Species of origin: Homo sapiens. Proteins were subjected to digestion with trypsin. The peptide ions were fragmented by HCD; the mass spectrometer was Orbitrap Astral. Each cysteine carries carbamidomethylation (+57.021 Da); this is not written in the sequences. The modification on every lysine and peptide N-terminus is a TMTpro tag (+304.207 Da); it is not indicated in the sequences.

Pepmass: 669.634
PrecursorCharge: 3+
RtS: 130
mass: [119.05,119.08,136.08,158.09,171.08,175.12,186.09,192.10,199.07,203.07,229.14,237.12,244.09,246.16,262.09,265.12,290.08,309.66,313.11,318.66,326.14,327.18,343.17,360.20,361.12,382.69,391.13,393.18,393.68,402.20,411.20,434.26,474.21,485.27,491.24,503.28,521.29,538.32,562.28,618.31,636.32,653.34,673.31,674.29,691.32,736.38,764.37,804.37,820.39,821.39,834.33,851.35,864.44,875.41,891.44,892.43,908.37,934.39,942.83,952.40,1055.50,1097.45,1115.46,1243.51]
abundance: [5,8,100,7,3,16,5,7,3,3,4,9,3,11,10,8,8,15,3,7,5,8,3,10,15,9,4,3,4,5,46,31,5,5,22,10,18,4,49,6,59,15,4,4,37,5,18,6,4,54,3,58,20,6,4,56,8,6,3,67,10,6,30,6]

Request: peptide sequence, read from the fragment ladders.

Precursor record: m/z 669.634 | charge 3+ | neutral mass 2005.880 Da.

y ladder, read from the C-terminal end, beginning with water plus a proton (19.018):
y1 175.12: +156.10 = R
y2 246.16: +71.04 = A
y3 360.20: +114.04 = N
y4 491.24: +131.04 = M
y5 562.28: +71.04 = A
y6 691.32: +129.04 = E
y7 851.35: +160.03 = C(+57.02)
y8 952.40: +101.05 = T
y9 1115.46: +163.06 = Y
y ion 1243.51: +128.05 = a gap (could be Q, or A + G, in either order)
The gap from the last y ion to the whole peptide (MH+) is 763.38, which corresponds to a stretch that the mass alone does not identify

The b series is read from the N-terminus and starts from a proton (1.007):
b1 434.26: +433.25 = E with the terminal +304.21
b2 521.29: +87.03 = S
b3 636.32: +115.03 = D
b4 764.37: +128.05 = Q
b5 821.39: +57.02 = G
b6 892.43: +71.04 = A
b7 1055.50: +163.07 = Y

This spectrum was matched to ESDQGAYTCEAMNAR, which has a computed mass of 2005.879 Da.

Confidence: firm, 99%
Identified fragments: Imm-Y 136.08, y1-17 158.09, y1 175.12, internal QG 186.09, internal SD 203.07, internal YT-28 237.12, internal DQ 244.09, y2 246.16, internal TC 262.09, internal YT 265.12, internal CE 290.08, y3-17 343.17, y3 360.20, internal CEA 361.12, internal TCE 391.13, internal GAYT 393.18, b1 434.26, y4-17 474.21, y4 491.24, b2-18 503.28, b2 521.29, y5 562.28, b3-18 618.31, b3 636.32, y6-18 673.31, y6-17 674.29, y6 691.32, a4 736.38, b4 764.37, b5-17 804.37, b5 821.39, y7-17 834.33, y7 851.35, a6 864.44, b6-17 875.41, b6 892.43, y8-18 934.39, y8 952.40, b7 1055.50, y9-18 1097.45, y9 1115.46, y11 1243.51